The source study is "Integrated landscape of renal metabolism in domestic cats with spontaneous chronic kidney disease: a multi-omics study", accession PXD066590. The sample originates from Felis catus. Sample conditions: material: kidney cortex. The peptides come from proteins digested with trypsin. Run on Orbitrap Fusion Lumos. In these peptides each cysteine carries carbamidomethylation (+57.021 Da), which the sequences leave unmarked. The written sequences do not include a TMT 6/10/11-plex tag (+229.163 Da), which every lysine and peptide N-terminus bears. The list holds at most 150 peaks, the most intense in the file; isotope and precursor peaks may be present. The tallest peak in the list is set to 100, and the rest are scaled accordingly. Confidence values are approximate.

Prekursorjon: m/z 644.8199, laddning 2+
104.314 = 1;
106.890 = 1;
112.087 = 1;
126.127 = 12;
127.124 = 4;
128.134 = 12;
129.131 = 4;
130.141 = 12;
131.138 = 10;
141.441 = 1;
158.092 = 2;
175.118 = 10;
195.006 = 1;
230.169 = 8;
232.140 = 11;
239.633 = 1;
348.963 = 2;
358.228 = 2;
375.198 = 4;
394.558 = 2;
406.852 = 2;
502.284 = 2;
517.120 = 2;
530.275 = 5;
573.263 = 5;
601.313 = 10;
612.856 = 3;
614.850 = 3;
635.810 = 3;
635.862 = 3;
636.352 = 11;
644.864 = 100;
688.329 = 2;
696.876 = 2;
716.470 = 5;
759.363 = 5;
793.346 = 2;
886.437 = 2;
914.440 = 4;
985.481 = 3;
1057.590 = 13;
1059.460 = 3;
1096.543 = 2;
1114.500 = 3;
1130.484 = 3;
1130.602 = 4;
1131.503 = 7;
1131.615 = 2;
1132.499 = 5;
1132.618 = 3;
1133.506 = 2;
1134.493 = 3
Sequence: GGGEAPSEAER
How sure: 99%
Calculated monoisotopic mass: 1287.6258 Da
Explained intensity: 37%
Cleavages seen: 5 of 10
Species: Felis catus
Observed mass: 1287.625 Da
Order not fixed by the main ion series: G1-E4, P6-E8
Annotation:
| m/z | ion |
|---|---|
| 112.09 | Imm-R-NH3 |
| 126.13 | tag reporter |
| 127.12 | tag reporter |
| 128.13 | tag reporter |
| 129.13 | tag reporter |
| 130.14 | tag reporter |
| 131.14 | tag reporter |
| 158.09 | y1-NH3 |
| 175.12 | y1 |
| 230.17 | tag ion |
| 375.20 | y3 |
| 502.28 | a4 |
| 530.28 | b4 |
| 573.26 | y5-H2O |
| 601.31 | b5 |
| 635.81 | prec-H2O++ |
| 688.33 | y6 |
| 759.36 | y7 |
| 914.44 | b8 |
| 985.48 | b9 |